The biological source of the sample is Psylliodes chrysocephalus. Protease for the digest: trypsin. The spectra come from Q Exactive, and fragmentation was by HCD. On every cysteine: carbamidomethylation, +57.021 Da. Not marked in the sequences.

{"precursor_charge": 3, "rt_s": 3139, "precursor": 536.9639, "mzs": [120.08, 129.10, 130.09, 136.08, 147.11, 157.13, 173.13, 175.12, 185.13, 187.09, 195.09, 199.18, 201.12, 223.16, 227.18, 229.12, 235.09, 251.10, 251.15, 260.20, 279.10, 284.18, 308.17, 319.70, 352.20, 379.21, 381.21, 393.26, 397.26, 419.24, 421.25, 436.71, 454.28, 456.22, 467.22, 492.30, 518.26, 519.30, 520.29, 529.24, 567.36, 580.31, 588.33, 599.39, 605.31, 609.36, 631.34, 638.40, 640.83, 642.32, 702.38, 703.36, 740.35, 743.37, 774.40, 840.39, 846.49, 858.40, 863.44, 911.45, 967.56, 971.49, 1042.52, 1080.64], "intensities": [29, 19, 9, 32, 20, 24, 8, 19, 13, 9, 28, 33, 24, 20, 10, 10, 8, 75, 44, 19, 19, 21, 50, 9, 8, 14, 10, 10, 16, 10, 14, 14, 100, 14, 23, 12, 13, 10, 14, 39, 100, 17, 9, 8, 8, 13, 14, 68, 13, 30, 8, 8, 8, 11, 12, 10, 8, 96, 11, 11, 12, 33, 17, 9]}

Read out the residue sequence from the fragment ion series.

The precursor at m/z 536.9639, charge 3+, has a neutral mass of 1607.870 Da.

From a start of water plus a proton (19.018), the y ions read from the C-terminal end:
y1 147.11: +128.09 = K
y2 260.20: +113.09 = L/I
y3 397.26: +137.06 = H
y4 454.28: +57.02 = G
y5 567.36: +113.08 = L/I
y6 638.40: +71.04 = A
y 967.56: +329.16 = residues left unassigned
y 1080.64: +113.08 = L/I
Gap between the last y ion and the whole peptide (MH+): 528.24 = residues left unassigned

Starting from a proton (1.007), the b series reads from the N-terminus:
b2 279.10: +278.09 = a gap (could be D + Y, or F + M, or M + M(+15.99), in either order)
b4 529.24: +250.14 = a gap (could be H + L/I, in either order)
b5 642.32: +113.08 = L/I
b6 743.37: +101.05 = T
b7 858.40: +115.03 = D
b8 971.49: +113.09 = L/I
b9 1042.52: +71.03 = A

Result: <278.09><250.14>LTDLALGHLK, incomplete where a mass is shown. L is written for L/I.

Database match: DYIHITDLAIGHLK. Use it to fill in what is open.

278.09 Da is DY, whose residues add up to 278.090.
250.14 Da is IH, whose residues add up to 250.143.
Peptide mass: 1607.867 Da (calculated).

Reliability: 0.99
Peaks accounted for:
* 147.11 = y1 +K
* 260.20 = y2 +L
* 397.26 = y3 +H
* 454.28 = y4 +G
* 567.36 = y5 +I
* 284.18 = y5^2
* 638.40 = y6 +A
* 319.70 = y6^2
* 967.56 = y9 +TDL
* 1080.64 = y10 +I
* 609.36 = y11^2 +H
* 279.10 = b2 +DY
* 529.24 = b4 +IH
* 642.32 = b5 +I
* 743.37 = b6 +T
* 858.40 = b7 +D
* 971.49 = b8 +L
* 1042.52 = b9 +A
* 129.10 = y1-H2O
* 130.09 = y1-NH3
* 840.39 = b7-H2O
* 251.10 = a2
* 157.13 = int LA-CO
* 185.13 = int LA
* 195.09 = int GH
* 201.12 = int DL-CO
* 223.16 = int IH-CO
* 229.12 = int DL
* 251.15 = int IH
* 308.17 = int IGH
* 352.20 = int HIT
* 379.21 = int AIGH
* 421.25 = int IGHL
* 467.22 = int HITD
* 136.08 = imm. Y